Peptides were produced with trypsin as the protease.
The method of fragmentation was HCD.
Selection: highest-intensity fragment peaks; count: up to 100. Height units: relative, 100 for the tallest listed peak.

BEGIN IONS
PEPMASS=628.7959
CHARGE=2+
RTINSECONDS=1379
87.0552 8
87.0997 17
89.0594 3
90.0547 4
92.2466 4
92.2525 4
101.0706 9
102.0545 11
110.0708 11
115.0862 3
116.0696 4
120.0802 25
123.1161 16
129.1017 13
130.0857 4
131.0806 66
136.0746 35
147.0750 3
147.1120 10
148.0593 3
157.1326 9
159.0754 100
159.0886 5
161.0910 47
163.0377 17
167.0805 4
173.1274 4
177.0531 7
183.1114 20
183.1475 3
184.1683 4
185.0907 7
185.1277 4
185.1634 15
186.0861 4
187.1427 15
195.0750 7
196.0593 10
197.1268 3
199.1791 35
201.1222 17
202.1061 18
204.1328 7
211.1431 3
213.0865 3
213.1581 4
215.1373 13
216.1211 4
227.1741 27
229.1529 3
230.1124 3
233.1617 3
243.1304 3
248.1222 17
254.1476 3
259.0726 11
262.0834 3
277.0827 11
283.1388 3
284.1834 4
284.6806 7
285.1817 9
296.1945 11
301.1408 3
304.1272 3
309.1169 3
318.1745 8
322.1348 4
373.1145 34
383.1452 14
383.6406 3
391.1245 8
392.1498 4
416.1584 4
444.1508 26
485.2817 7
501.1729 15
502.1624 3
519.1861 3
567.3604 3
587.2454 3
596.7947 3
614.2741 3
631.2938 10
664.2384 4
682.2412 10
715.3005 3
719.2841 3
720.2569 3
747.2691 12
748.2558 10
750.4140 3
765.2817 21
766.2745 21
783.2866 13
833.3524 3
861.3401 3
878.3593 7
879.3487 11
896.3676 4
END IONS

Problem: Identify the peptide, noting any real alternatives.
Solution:
- EM(+15.99)NAGYTLISAA | 99%

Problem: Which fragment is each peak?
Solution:
y1: 90.05
y2: 161.09
y3: 248.12
b2: 277.08
b3: 391.12
b5: 519.19
b6: 682.24
b7: 783.29
b8: 896.37
y3-H2O: 230.11
b2-CH4SO: 213.09
b2-H2O: 259.07
b3-H2O: 373.11
b4-H2O: 444.15
b5-H2O: 501.17
b5-NH3: 502.16
b6-H2O: 664.24
b7-H2O: 765.28
b7-NH3: 766.27
b8-H2O: 878.36
b8-NH3: 879.35
a1: 102.05
parent-CH4SO²⁺: 596.79
GYT-H2O internal: 304.13
GYT internal: 322.13
N immonium: 87.06
Y immonium: 136.07

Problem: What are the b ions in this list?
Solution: b2, b3, b5, b6, b7 and b8.